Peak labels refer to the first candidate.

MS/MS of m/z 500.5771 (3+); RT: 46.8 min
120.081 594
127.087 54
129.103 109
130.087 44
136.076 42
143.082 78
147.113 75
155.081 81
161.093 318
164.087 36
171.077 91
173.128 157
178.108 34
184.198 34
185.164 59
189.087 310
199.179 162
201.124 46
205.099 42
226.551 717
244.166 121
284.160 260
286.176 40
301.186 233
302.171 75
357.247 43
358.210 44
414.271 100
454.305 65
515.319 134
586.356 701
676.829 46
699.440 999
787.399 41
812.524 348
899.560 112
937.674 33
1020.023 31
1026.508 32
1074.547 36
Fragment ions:
mz,ion
147.113,y1
357.247,y3
454.305,y4
301.186,y5^2
676.829,y12^2
205.099,b2
129.103,y1-H2O
130.087,y1-NH3
120.081,immonium F
Top hit: FGPEHEDSFPPIK
Conf.: 0.99
Modified residues: none | Formula: C70H98N16O21 | Share of listed intensity explained: 19% | Backbone bonds with an ion: 6 of 12 | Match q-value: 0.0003 | Neutral mass: 1498.709 Da
Likely interfering peptide: TSIIATIGPK, charge 2, m/z 500.81; its peaks: b2 189.087, y2 244.166, b3 302.171, y4 414.271, y5 515.319, y6 586.356, y7 699.440, y8 812.524, y9 899.560

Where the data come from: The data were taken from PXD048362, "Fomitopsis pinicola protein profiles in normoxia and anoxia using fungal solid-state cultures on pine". Organism of origin: Fomitopsis pinicola. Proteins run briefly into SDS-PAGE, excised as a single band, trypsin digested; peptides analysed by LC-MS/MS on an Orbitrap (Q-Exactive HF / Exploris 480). Peptides were generated by digestion with trypsin. Acquisition was done on Orbitrap Exploris 480.